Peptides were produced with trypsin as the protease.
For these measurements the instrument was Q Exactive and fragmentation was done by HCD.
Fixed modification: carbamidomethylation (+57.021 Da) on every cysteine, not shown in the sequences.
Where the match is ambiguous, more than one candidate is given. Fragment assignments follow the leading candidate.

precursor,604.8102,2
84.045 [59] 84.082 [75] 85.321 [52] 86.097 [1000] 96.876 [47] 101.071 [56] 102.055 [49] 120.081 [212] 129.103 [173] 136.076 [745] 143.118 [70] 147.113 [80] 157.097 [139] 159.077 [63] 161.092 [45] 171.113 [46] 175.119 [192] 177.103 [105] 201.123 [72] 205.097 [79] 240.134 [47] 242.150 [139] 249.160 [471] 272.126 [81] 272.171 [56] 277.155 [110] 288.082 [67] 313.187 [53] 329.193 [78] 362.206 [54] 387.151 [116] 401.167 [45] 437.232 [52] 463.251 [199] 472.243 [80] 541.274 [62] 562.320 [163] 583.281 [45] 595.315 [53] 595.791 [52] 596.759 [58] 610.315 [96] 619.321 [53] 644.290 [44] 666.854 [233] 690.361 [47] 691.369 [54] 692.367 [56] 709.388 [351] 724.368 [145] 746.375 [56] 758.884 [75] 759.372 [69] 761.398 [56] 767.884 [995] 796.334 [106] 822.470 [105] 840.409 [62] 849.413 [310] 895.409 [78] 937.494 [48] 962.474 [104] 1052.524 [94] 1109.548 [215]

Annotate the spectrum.
147.113 y1 +K, 362.206 y3 +NT, 463.251 y4 +T, 562.320 y5 +V, 709.388 y6 +F, 822.470 y7 +L, 937.494 y8 +D, 1052.524 y9 +D, 1109.548 y10 +G, 157.097 b2 +VG, 272.126 b3 +D, 387.151 b4 +D, 746.375 b7 +LFV, 692.367 y6-NH3, 129.103 a2, 288.082 int. GDD, 401.167 int. GDDL, 84.082 immonium K-NH3, 86.097 immonium L/I, 120.081 immonium F

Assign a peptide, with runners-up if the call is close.
VGDDLFVTNTK 99%